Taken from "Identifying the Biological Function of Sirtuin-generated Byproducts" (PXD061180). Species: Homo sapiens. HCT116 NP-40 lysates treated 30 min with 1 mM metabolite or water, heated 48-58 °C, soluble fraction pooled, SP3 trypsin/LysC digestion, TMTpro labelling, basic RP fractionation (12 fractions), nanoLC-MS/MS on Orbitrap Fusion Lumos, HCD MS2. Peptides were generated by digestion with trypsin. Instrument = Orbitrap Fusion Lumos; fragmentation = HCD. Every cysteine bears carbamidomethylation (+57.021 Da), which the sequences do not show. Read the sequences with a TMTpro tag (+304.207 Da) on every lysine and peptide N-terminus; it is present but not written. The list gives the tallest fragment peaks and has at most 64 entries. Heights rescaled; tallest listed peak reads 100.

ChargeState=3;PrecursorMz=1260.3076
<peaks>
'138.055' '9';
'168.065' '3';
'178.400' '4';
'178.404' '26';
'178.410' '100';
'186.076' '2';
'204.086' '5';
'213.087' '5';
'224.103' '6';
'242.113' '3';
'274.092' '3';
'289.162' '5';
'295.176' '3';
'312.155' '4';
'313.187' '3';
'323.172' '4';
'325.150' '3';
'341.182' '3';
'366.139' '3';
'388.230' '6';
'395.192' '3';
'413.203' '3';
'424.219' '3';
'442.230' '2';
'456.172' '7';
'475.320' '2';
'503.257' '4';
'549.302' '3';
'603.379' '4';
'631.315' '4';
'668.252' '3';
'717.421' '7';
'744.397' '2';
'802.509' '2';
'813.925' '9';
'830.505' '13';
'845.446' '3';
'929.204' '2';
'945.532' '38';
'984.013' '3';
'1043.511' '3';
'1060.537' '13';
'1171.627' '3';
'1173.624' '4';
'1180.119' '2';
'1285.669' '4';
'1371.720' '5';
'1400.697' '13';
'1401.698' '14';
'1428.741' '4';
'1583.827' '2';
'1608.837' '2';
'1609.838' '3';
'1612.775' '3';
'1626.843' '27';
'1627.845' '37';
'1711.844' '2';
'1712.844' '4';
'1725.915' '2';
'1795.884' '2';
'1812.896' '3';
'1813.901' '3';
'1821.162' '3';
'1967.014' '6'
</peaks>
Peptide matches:
  GLQNIDPENDPDVTPGSVPTGPTINTTIQDVNR	0.99
Theoretical neutral mass: 3777.8982 Da | Share of listed intensity explained: 61% | Bond coverage: 23 of 32
Explained peaks:
mz,ion
289.16,y2
388.23,y3
503.26,y4
631.32,y5
744.40,y6
845.45,y7
1060.54,y9
1173.62,y10
1371.72,y12
1428.74,y13
1626.84,y15
813.93,y15²⁺
1725.92,y16
1967.01,y19
984.01,y19²⁺
475.32,b2
603.38,b3
717.42,b4
830.51,b5
945.53,b6
1171.63,b8
1285.67,b9
1400.70,b10
1612.78,b12
1711.84,b13
1812.90,b14
1043.51,y9-NH3
1608.84,y15-H2O
802.51,a5
213.09,internal DP
224.10,internal PGS-H2O
242.11,internal PGS
312.16,internal PDV
341.18,internal PGSV
413.20,internal PDVT
456.17,internal DPEN
668.25,internal PENDPD
1401.70,b10+i
1609.84,y15-H2O+i
1627.85,y15+i
1712.84,b13+i
1813.90,b14+i